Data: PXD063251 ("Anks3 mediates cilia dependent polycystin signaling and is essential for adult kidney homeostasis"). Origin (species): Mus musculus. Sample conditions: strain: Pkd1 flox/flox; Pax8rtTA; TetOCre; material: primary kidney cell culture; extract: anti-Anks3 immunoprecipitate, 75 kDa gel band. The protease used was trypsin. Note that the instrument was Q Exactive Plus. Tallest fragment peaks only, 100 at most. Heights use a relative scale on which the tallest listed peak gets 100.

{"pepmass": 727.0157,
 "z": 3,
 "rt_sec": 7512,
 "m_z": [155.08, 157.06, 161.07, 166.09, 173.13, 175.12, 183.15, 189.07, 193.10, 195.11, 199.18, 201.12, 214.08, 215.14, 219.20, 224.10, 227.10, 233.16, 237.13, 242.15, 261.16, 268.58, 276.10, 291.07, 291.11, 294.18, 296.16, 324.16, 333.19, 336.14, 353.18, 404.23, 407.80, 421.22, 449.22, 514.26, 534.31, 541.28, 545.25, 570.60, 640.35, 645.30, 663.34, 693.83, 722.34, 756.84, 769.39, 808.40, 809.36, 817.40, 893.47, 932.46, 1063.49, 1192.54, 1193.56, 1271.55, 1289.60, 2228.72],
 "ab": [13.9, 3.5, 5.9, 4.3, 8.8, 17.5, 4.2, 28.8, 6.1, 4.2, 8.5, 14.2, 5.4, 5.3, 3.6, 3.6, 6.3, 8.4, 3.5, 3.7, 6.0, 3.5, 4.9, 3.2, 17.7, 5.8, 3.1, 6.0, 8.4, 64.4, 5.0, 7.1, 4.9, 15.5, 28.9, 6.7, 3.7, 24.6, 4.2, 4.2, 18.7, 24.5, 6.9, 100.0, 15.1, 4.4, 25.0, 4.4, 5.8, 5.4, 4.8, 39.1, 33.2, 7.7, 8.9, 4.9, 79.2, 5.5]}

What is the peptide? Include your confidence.
GMFLISSGPPEMYEVHAASR
Confidence: almost certain

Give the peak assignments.
y1 (175.12); y3 (333.19); y4 (404.23); y5 (541.28); y6 (640.35); y7 (769.39); y8 (932.46); y9 (1063.49); y10 (1192.54); y11 (1289.60); y11 2+ (645.30); y12 2+ (693.83); y13 2+ (722.34); y15 2+ (809.36); b2 (189.07); b3 (336.14); b4 (449.22); y14-H2O 2+ (756.84); a2 (161.07); a4 (421.22); int GP (155.08); int IS-CO (173.13); int PP (195.11); int IS (201.12); int PE (227.10); int FL-CO (233.16); int VH (237.13); int FL (261.16); int PPE (324.16); y10 isotope (1193.56)

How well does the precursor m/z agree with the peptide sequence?
From the calculated m/z, 727.0152, an error of +0.7 ppm follows.

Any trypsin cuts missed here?
None present.